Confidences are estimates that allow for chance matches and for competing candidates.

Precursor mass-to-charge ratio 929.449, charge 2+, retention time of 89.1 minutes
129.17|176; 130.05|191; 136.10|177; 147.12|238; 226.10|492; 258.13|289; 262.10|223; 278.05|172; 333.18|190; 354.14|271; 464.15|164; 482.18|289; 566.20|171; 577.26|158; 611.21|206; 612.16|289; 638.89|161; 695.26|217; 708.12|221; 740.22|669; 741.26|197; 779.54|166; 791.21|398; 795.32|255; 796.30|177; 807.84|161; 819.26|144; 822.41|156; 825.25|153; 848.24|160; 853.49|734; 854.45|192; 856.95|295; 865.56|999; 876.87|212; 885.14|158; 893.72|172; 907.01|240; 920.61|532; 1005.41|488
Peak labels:
mz,ion
865.56,y15 2+
853.49,b7
740.22,b6
920.61,precursor-H2O 2+
226.10,b2
1005.41,y9
258.13,y2-H2O
482.18,b4
354.14,b3
795.32,y7
147.12,y1
611.21,b5
741.26,b6 isotope
854.45,b7 isotope
130.05,y1-NH3
464.15,b4-H2O
Rank 1: (cam)-APQQEELPLSSDMVEK (85%)
Molecular formula: C78H128N20O30S
Calculated mass: 1856.8826 Da
Matched intensity: 57%
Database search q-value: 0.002

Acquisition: Peptides were produced with trypsin as the protease. Fragmentation method: HCD. Fragment tolerance: 0.5 m/z.